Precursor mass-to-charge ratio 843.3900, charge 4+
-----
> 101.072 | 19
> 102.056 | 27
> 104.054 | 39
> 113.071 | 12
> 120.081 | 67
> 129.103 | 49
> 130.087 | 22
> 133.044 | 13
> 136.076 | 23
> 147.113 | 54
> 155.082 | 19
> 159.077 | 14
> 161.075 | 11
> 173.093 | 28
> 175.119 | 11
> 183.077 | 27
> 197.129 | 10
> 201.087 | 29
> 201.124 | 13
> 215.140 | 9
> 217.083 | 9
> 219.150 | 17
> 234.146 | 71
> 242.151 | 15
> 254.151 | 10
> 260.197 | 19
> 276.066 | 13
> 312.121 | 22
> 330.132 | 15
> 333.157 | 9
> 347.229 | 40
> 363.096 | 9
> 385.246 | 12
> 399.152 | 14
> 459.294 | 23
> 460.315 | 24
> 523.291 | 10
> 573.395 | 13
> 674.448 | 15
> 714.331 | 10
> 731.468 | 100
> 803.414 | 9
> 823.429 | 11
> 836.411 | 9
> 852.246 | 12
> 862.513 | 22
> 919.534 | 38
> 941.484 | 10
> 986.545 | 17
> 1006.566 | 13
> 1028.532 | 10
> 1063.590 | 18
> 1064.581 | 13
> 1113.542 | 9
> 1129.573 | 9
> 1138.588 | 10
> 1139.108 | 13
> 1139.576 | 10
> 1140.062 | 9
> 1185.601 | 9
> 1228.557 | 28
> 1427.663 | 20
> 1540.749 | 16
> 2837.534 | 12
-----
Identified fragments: 147.11 y1, 234.15 y2, 347.23 y3, 460.32 y4, 573.40 y5, 674.45 y6, 731.47 y7, 862.51 y8, 919.53 y9, 1006.57 y10, 1063.59 y11, 129.10 y1-H2O, 130.09 y1-NH3, 523.29 y11-H2O 2+, 159.08 int. GT, 197.13 int. LT-H2O, 201.12 int. SL, 215.14 int. LT, 217.08 int. SE, 242.15 int. LQ, 276.07 int. C(cam)D, 333.16 int. QGF, 363.10 int. SC(cam)D, 385.25 int. GTLL, 101.07 imm Q, 102.06 imm E, 104.05 imm M, 120.08 imm F, 133.04 imm C(cam)
Best hit: (carb)-ESESC(cam)DC(cam)LQGFQLTHSLGGGTGSGMGTLLISK
Confidence in the match: 90%
PTMs: carbamylation on the N-terminus, carbamidomethylation on C5 and carbamidomethylation on C7; Formula: C138H224N40O52S3; Explained intensity: 59%; Cleavages seen: 11 of 31; Residues whose order the peaks leave open: E1-T21

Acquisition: Origin (species): Homo sapiens. The sample: material: cells; extract: HLA class I bound peptides (immunoprecipitation); fraction: SCX fraction 2. Fragmentation method: HCD.